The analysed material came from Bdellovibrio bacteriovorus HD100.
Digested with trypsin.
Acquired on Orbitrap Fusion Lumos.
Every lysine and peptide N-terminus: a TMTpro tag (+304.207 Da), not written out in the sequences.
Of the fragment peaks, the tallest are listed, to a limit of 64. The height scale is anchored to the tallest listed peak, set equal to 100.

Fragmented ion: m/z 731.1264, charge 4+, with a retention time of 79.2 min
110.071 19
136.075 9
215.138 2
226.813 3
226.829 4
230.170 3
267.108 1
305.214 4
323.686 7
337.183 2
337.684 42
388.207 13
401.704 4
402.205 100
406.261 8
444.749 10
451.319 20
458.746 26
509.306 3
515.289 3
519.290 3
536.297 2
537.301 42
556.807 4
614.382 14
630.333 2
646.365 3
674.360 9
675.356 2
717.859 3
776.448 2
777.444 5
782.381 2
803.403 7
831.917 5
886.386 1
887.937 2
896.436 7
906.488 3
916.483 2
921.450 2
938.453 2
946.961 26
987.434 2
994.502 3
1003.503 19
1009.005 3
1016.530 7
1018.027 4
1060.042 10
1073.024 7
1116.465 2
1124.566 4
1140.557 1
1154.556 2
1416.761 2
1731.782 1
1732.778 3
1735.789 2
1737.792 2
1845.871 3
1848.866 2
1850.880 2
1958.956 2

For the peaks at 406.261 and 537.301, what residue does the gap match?
Observed difference: 131.040. Matching residue: methionine (M). Residue mass: 131.040.

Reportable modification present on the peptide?
Modifications to report: none.

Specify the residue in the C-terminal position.
Lysine, written K.

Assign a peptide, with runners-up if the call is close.
TMHEIITEVERNEEEYYK
Probability: 99%

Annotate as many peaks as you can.
110.071 [imm(H)]; 136.075 [imm(Y)]; 215.138 [int(IT)]; 267.108 [int(HE)]; 305.214 [tag ion]; 337.684 [b_3^2+]; 402.205 [b_4^2+]; 406.261 [b_1]; 451.319 [y_1]; 458.746 [b_5^2+]; 509.306 [a_2]; 515.289 [b_6^2+]; 519.290 [b_2-H2O]; 537.301 [b_2]; 556.807 [b_7-H2O^2+]; 614.382 [y_2]; 630.333 [b_8^2+]; 646.365 [a_3]; 674.360 [b_3]; 717.859 [y_8^2+]; 777.444 [y_3]; 782.381 [y_9^2+]; 803.403 [b_4]; 831.917 [y_10^2+]; 896.436 [y_11^2+]; 906.488 [y_4]; 916.483 [b_5]; 938.453 [y_12-NH3^2+]; 946.961 [y_12^2+]; 994.502 [y_13-H2O^2+]; 1003.503 [y_13^2+]; 1060.042 [y_14^2+]; 1073.024 [b_15^2+]; 1124.566 [y_15^2+]; 1154.556 [b_16^2+]

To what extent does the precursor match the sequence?
Compared with the calculated m/z (731.1266), the error amounts to -0.3 ppm.